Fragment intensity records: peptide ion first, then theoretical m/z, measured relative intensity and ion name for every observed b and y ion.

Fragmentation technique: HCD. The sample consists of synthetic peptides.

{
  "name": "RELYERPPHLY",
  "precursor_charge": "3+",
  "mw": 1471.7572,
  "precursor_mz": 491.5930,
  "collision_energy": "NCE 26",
  "mz": [589.81,295.17,646.35,424.22,521.28,182.08,472.75,626.33,391.72],
  "intensity": [100,10,8,6,6,4,2,2,1],
  "assignment": ["b9^2","y2","b10^2","b6^2","b8^2","y1","b7^2","y5","y6^2"]
}

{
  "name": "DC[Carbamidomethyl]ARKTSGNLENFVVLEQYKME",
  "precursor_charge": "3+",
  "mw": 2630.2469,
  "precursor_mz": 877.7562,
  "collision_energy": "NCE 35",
  "mz": [407.20,673.81,747.34,616.79,796.88,570.26,276.06,279.10,1039.51,698.32,552.27,827.36,940.44,503.20,148.06,495.72,846.41,990.44,732.35,1138.58,1232.57,631.30,819.38,876.40,1103.53,438.70,902.95,967.48,1346.61,347.10,1285.65,414.18],
  "intensity": [100,88,66,53,45,44,39,39,32,30,29,29,29,28,26,25,25,23,19,19,19,15,10,10,9,7,7,7,7,6,5,3],
  "assignment": ["y3","b12^2","b13^2","b11^2","b14^2","y4","b2","y2","y8","y5","b10^2","y6","y7","b4","y1","b9^2","b15^2","b9","b6","y9","b11","b5","b7","b8","b10","b8^2","b16^2","b17^2","b12","b3","y10","y6^2"]
}

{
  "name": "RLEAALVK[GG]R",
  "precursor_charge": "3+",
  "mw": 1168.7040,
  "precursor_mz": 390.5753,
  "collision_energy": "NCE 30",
  "mz": [541.31,516.33,470.27,417.26,654.39,629.41,399.24,175.12,270.19,700.45,315.21,258.67,753.46,771.48],
  "intensity": [100,76,58,51,36,32,25,21,6,5,3,2,2,2],
  "assignment": ["b5","y3","b4","y2","b6","y4","b3","y1","b2","y5","y4^2","y3^2","b7","y6"]
}

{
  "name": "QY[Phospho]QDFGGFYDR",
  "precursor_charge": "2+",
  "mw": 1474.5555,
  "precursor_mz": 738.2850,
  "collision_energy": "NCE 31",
  "mz": [714.32,861.39,976.42,175.12,372.10,657.30,1104.47,453.21,600.28,290.15,1347.50,500.15,615.18],
  "intensity": [100,61,54,42,37,31,31,24,16,14,5,4,4],
  "assignment": ["y6","y7","y8","y1","b2","y5","y9","y3","y4","y2","y10","b3","b4"]
}

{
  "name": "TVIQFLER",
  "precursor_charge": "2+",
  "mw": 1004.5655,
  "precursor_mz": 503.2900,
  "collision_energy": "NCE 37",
  "mz": [805.46,692.37,564.31,201.12,175.12,417.25,304.16,904.53],
  "intensity": [100,62,53,50,31,13,6,4],
  "assignment": ["y6","y5","y4","b2","y1","y3","y2","y7"]
}

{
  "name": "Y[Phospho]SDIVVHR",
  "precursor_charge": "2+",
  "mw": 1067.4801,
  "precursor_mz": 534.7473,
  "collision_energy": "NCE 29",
  "mz": [510.31,411.25,331.07,312.18,738.43,623.40,446.10,175.12,559.18,413.23,658.25,369.72,825.46,894.38,757.32],
  "intensity": [100,82,67,50,39,30,25,24,18,17,14,12,12,5,2],
  "assignment": ["y4","y3","b2","y2","y6","y5","b3","y1","b4","y7^2","b5","y6^2","y7","b7","b6"]
}